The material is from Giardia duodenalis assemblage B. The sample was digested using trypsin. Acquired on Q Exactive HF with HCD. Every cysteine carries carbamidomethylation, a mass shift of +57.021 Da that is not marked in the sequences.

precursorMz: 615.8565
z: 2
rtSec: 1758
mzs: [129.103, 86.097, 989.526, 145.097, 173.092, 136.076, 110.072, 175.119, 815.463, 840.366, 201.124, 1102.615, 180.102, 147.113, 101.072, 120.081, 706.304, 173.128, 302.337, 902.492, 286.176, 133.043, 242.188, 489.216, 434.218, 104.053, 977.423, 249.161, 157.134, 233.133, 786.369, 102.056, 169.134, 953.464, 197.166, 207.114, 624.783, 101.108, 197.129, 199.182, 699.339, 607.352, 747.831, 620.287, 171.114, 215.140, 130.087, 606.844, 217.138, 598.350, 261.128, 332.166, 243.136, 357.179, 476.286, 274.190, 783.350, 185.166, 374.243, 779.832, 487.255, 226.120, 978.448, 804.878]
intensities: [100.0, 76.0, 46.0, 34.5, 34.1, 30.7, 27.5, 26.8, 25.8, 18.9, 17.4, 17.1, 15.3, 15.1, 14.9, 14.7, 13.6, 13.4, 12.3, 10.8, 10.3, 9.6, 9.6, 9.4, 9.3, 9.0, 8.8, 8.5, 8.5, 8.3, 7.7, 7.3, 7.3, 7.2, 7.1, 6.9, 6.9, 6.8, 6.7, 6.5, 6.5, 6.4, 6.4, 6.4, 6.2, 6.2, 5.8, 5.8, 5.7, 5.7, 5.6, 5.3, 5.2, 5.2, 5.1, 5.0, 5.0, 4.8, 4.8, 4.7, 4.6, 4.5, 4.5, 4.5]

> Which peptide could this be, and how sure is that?
KLSSPIESLTR 99%

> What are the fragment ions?
86.10,L/I immonium
101.11,a1
102.06,E immonium
175.12,y1
242.19,b2
476.29,y4
606.84,p-H2O 2+
607.35,p-NH3 2+
815.46,y7
902.49,y8
989.53,y9
1102.62,y10

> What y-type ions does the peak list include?
y1, y4, y7, y8, y9 and y10.

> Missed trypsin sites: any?
1 (after K1).